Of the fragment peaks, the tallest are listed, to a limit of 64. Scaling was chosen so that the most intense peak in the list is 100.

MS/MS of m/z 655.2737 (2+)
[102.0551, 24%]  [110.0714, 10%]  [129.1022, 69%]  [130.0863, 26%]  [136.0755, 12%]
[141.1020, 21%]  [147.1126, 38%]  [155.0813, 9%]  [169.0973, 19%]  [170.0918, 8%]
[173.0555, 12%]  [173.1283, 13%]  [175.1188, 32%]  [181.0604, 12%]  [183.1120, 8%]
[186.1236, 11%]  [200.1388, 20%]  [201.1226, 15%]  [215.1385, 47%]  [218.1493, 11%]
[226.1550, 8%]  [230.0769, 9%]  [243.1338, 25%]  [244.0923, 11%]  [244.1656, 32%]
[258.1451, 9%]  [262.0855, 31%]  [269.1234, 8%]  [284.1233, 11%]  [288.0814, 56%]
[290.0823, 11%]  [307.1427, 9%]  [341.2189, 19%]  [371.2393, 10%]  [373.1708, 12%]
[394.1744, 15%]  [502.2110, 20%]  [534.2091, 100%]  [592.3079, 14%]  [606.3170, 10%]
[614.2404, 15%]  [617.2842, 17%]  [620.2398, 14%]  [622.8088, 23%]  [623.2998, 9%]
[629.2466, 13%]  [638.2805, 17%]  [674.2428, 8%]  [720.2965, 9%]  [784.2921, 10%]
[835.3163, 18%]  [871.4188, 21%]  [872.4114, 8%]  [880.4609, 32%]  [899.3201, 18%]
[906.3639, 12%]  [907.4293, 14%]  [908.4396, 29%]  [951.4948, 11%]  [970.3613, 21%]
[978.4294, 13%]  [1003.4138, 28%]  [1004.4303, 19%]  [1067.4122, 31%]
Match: IEPADM[Oxidation]NESC[Carbamidomethyl]K (secure, 99%)
Modified residues: oxidation on M6 and carbamidomethylation on C10
Elemental formula: C51H84N14O22S2
Calculated mass: 1308.5326 Da
Precursor error: +0.2 ppm
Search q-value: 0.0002
Precursor neutral mass: 1308.533 Da
Order not shown by the fragments: I1-E2, M6-E8
Annotated peaks: immonium E 102.0551, y1-H2O 129.1022, y1-NH3 130.0863, y1 147.1126, a2 215.1385, b2 243.1338, internal-PAD 284.1233, y2 307.1427, y3 394.1744, y9-CH4SO 2+ 502.2110, y9 2+ 534.2091, y5-NH3 620.2398, internal-PADM[Oxidation]NE 674.2428, y6-CH4SO 720.2965, y6 784.2921, y7 899.3201, y8-CH4SO 906.3639, y8 970.3613, y9-CH4SO 1003.4138, y9 1067.4122

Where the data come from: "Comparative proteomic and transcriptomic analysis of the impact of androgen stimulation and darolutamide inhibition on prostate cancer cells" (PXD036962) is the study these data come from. The sample was taken from Homo sapiens. Sample details: strain: VCaP; material: prostate cancer cell line. Proteolytic enzyme: trypsin. Run on Q Exactive Plus, fragmented with HCD.